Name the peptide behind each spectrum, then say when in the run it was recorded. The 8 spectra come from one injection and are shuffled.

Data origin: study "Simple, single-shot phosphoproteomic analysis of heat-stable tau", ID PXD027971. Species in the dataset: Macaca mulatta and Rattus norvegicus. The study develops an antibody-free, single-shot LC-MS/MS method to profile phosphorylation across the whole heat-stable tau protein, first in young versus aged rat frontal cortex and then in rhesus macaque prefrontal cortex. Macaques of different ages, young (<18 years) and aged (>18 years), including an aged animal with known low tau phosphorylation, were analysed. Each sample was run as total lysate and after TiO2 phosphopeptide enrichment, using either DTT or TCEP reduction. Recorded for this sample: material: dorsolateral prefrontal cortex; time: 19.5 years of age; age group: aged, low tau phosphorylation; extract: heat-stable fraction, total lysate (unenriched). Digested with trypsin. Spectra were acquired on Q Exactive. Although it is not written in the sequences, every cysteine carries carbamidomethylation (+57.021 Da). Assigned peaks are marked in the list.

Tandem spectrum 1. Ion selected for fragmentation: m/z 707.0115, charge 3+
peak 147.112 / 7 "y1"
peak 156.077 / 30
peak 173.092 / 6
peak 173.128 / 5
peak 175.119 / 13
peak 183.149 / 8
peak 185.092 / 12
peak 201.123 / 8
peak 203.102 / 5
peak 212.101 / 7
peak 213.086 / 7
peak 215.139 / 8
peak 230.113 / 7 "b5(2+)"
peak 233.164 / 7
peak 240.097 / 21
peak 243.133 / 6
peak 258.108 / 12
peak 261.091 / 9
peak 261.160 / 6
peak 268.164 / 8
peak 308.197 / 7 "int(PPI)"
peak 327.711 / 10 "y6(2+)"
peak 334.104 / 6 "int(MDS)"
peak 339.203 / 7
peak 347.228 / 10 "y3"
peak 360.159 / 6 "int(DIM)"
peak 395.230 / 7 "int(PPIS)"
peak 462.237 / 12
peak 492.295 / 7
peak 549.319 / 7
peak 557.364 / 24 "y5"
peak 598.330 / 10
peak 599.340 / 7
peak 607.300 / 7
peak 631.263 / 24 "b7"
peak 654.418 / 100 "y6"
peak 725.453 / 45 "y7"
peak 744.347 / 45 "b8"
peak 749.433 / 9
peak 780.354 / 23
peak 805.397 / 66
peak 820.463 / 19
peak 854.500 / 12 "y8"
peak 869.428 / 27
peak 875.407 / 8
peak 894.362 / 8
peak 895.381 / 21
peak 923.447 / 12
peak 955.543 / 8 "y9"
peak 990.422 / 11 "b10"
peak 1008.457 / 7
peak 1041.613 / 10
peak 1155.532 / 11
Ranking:
- KAGSDGDIMDSSTEAPPISIK	99%
RT: 101.4 min

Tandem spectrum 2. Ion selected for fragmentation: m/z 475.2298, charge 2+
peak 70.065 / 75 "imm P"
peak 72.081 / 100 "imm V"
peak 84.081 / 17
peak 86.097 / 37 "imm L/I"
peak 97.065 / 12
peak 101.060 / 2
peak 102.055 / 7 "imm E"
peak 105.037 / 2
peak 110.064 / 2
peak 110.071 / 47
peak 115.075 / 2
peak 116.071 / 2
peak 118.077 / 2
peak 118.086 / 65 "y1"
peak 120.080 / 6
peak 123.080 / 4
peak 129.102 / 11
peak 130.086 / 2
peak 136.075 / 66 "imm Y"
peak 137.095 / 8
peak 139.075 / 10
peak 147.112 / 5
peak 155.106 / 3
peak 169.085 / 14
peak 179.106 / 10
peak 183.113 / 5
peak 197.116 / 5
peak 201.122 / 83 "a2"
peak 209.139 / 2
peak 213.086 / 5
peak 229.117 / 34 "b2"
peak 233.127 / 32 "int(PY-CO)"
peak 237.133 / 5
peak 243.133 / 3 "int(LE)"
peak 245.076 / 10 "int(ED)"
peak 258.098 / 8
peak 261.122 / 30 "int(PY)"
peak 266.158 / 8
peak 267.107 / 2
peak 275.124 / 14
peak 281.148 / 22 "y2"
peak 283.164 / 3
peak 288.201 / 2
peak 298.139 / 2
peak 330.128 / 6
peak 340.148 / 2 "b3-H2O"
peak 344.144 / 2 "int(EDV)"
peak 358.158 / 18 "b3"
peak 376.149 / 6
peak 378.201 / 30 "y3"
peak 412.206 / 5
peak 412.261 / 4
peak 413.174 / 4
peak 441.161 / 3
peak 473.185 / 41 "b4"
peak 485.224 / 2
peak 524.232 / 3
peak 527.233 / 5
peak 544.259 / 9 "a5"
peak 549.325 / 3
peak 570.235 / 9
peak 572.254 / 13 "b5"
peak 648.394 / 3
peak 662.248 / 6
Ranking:
- DLEDVPYV	99%
RT: 117.6 min

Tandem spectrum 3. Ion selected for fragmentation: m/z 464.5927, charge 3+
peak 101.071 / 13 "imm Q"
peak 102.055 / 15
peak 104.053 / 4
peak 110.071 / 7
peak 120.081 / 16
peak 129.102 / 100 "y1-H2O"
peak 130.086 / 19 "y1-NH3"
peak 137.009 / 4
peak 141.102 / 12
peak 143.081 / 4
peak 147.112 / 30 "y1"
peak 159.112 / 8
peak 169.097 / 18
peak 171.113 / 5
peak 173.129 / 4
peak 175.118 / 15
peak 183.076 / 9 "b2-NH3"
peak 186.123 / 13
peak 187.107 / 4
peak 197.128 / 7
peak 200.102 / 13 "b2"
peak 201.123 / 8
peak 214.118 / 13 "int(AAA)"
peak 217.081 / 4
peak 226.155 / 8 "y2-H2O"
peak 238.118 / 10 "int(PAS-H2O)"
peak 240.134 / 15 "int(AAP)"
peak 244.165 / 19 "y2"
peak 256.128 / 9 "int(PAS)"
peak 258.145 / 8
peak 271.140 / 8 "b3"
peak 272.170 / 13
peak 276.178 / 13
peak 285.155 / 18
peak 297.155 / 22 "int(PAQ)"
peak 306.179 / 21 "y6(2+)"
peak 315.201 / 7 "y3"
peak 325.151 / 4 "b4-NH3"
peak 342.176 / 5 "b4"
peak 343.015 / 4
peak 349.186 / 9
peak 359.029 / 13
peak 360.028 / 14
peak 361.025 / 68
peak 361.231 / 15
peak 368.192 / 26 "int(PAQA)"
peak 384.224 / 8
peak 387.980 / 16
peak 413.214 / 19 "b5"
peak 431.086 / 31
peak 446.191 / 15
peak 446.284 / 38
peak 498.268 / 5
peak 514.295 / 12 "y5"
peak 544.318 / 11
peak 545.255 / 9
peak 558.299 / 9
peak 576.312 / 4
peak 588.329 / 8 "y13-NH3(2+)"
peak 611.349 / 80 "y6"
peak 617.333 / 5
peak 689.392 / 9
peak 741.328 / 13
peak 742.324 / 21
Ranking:
- AQAAAPASIPAQAPK	99%
RT: 56.0 min

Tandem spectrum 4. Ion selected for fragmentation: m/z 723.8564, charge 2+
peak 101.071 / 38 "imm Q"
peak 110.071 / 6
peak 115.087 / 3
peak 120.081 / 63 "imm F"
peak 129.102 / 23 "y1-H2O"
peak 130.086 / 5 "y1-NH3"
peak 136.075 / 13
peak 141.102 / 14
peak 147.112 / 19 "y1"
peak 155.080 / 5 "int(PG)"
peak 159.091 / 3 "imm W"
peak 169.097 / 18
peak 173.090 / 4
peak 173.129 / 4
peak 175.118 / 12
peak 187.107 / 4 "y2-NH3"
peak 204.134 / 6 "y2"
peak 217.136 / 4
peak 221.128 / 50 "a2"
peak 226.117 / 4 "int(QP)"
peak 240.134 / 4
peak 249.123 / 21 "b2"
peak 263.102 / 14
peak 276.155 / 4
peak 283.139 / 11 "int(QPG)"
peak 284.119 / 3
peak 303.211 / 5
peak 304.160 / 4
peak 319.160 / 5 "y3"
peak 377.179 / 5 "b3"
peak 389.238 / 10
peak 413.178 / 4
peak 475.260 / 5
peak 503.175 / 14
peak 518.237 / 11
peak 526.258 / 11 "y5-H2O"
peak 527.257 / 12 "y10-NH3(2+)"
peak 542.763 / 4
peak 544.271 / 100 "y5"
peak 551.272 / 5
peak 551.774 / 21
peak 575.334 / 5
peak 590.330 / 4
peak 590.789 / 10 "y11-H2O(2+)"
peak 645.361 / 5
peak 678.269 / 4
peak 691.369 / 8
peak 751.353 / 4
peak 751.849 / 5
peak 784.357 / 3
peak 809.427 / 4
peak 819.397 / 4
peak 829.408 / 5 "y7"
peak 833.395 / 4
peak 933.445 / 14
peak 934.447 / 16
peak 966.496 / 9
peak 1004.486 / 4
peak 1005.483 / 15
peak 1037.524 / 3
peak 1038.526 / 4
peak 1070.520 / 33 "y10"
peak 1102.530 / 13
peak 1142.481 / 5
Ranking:
- TFQPGSWVPQDGK	99%
RT: 100.2 min

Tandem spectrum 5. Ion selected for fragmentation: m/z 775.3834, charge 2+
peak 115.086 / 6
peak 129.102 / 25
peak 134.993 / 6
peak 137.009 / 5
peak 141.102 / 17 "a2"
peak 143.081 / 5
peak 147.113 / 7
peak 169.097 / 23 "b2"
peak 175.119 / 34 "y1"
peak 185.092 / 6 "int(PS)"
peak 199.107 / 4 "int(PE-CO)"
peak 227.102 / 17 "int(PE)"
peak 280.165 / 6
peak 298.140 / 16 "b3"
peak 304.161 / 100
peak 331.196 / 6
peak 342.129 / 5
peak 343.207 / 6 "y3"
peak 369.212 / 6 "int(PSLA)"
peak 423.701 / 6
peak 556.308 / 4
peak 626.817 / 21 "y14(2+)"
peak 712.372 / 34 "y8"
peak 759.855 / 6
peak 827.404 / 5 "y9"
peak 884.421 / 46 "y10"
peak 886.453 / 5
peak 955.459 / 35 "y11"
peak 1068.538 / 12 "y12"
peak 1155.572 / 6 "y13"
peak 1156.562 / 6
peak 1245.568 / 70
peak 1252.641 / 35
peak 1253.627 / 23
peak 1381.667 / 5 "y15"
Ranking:
- APEPSLAGDGGPSAPAR	99%
RT: 61.2 min

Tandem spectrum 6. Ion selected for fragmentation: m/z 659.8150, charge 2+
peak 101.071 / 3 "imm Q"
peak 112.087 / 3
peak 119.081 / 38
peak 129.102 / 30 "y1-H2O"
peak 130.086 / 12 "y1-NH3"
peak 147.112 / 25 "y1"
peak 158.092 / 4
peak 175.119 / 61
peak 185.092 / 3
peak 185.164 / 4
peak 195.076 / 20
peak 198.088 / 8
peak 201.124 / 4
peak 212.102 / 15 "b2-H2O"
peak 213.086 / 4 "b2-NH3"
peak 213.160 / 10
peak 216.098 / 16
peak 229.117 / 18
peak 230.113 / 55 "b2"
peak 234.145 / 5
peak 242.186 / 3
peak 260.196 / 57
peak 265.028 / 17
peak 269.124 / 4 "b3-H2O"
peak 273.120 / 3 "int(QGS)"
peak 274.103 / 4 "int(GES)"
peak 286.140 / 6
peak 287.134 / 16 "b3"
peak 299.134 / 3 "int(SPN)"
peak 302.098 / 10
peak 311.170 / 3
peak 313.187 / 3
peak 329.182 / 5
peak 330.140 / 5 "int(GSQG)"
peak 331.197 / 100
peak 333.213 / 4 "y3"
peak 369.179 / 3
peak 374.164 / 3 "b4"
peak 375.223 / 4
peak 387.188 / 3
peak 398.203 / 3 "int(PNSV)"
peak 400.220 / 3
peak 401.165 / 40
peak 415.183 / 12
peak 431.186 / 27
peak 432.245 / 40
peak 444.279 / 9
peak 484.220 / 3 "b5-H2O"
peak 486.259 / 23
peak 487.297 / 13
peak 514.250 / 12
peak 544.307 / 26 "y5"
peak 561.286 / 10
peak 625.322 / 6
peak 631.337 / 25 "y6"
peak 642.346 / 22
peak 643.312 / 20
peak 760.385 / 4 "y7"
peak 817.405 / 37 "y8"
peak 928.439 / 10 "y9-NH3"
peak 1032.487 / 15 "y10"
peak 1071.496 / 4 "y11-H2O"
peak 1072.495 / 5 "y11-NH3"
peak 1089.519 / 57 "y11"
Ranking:
- TQGSQGESPNSVK	99%
RT: 23.5 min

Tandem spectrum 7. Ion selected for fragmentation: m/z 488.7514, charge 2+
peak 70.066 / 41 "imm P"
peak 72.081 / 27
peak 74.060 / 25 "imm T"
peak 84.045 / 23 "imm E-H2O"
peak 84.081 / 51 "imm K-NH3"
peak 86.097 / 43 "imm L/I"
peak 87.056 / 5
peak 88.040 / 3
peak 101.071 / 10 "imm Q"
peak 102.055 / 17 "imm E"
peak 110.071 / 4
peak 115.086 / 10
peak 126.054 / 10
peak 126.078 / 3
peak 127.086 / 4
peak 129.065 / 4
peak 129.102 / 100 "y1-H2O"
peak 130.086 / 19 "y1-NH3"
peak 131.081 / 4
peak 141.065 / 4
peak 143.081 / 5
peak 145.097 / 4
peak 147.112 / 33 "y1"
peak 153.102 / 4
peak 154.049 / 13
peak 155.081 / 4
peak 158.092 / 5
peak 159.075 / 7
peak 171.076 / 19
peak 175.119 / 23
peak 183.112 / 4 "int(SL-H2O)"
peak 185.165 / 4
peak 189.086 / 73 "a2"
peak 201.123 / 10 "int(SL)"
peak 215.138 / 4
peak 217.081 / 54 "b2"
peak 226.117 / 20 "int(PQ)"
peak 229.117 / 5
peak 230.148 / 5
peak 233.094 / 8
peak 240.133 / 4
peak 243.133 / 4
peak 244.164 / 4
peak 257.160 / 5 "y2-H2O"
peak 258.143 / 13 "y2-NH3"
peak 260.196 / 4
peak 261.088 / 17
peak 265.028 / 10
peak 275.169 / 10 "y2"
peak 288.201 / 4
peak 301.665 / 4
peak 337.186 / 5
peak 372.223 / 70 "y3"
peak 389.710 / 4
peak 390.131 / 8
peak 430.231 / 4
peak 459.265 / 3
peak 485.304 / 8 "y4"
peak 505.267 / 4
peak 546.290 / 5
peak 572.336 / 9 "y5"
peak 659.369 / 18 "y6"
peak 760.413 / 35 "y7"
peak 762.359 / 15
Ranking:
- SETSSLPQK	99%
RT: 29.7 min

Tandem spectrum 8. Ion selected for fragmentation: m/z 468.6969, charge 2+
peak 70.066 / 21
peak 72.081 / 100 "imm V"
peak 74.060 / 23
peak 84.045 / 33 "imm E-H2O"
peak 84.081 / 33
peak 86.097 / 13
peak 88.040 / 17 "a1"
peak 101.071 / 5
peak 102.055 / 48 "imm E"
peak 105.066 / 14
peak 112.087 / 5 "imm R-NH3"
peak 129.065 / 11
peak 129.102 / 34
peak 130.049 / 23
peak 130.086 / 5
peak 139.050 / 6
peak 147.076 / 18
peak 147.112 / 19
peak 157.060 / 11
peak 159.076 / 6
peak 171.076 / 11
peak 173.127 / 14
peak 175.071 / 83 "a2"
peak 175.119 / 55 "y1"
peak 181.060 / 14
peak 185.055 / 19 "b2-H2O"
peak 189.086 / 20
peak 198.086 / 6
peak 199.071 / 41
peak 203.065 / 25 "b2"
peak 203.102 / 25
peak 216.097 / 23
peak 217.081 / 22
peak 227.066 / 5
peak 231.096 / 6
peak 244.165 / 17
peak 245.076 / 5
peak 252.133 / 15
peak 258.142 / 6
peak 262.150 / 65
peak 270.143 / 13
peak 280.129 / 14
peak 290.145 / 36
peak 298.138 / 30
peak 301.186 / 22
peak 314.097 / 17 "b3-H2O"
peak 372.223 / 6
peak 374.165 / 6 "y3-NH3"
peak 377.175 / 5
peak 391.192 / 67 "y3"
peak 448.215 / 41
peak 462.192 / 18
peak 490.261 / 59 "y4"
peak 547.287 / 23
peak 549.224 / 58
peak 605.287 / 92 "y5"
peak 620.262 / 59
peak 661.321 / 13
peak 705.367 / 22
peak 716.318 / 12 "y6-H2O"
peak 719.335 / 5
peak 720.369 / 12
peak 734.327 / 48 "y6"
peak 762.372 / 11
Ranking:
- DSEDVSER	99%
Another precursor seems to contribute: ESVASGDDR (2+), giving b2 217.081, y2 290.145, y4 462.192, y5 549.224, y6 620.262, y7 719.335
RT: 20.5 min